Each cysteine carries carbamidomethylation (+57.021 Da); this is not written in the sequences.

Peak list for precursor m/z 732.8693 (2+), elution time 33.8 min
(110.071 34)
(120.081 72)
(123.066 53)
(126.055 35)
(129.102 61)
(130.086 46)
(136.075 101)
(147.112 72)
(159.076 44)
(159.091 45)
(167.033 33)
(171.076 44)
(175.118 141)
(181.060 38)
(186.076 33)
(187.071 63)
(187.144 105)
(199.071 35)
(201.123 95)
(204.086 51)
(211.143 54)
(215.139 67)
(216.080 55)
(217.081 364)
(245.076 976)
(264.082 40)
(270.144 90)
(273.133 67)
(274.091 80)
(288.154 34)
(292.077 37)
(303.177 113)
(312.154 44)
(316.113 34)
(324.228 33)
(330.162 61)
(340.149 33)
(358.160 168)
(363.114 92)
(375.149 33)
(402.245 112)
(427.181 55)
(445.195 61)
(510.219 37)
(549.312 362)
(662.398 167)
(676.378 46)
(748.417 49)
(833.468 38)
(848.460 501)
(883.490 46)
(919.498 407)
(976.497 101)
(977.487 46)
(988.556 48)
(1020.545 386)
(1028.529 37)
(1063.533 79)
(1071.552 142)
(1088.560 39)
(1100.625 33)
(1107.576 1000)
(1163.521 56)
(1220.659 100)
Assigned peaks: 120.081 = imm(F); 159.076 = int AD-CO; 175.118 = y1; 187.071 = int AD; 201.123 = int IS; 217.081 = a2; 245.076 = b2; 303.177 = y2; 330.162 = a3; 340.149 = b3-H2O; 358.160 = b3; 375.149 = int STAD; 402.245 = y3; 427.181 = b4-H2O; 445.195 = b4; 549.312 = y4; 662.398 = y5; 848.460 = y7; 919.498 = y8; 1020.545 = y9; 1107.576 = y10; 1220.659 = y11
Leading candidate: DEISTADAIFVQR
How sure: very high
Other contenders: none found
PTMs: none; Elemental formula: C63H101N17O23; Theoretical neutral mass: 1463.7256 Da; Intensity explained: 70%; Backbone bonds with an ion: 10 of 12; Protein match: Plasminogen activator inhibitor 1 (SERPINE1, A0A8C0SB04); Location: 159-171; Precursor neutral mass: 1463.724 Da

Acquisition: Biological source: Canis lupus lupus. The digest was prepared with trypsin. Run on Q Exactive.